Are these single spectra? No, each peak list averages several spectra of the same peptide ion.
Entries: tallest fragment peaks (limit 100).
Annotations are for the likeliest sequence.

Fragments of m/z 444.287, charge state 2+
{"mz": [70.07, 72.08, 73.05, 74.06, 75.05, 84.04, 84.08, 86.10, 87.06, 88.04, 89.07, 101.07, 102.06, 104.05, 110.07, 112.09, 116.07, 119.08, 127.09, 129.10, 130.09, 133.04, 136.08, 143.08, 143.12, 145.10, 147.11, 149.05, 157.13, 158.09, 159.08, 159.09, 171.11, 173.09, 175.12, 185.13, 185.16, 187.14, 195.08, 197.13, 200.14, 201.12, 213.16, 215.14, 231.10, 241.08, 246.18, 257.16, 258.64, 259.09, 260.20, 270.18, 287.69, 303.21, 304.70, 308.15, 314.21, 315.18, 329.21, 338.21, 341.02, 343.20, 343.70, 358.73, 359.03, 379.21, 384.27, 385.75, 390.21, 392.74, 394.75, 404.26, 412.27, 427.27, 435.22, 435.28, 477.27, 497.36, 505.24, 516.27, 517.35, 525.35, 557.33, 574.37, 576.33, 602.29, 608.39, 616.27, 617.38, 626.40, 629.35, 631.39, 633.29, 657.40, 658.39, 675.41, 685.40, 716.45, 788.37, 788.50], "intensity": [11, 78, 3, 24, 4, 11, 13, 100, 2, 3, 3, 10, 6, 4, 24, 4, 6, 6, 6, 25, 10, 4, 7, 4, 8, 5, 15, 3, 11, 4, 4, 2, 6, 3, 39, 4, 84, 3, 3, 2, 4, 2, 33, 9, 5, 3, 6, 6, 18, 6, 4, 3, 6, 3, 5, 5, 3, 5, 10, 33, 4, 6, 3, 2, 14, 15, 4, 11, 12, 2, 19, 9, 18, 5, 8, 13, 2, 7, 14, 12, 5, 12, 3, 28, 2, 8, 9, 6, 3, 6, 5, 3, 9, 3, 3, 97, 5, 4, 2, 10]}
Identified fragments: 175.12 [y1 +R], 303.21 [y2 +K], 404.26 [y3 +T], 517.35 [y4 +L], 574.37 [y5 +G], 287.69 [y5(2+)], 675.41 [y6 +T], 338.21 [y6(2+)], 788.50 [y7 +L], 394.75 [y7(2+)], 213.16 [b2 +VL], 314.21 [b3 +T], 158.09 [y1-NH3], 657.40 [y6-H2O], 658.39 [y6-NH3], 329.21 [y6-H2O(2+)], 385.75 [y7-H2O(2+)], 185.16 [a2], 435.28 [prec-H2O(2+)], 143.12 [int GL-CO], 159.08 [int TG], 171.11 [int GL], 187.14 [int LT-CO], 197.13 [int LT-H2O], 215.14 [int LT], 72.08 [imm. V], 74.06 [imm. T], 84.08 [imm. K-NH3], 86.10 [imm. L/I], 112.09 [imm. R-NH3]
Peptide: VLTGLTKR, 0.99
Elemental formula: C39H74N12O11; Stretches of unproven order: none

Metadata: Sample source (organism): Escherichia coli. Precursors were fragmented using HCD.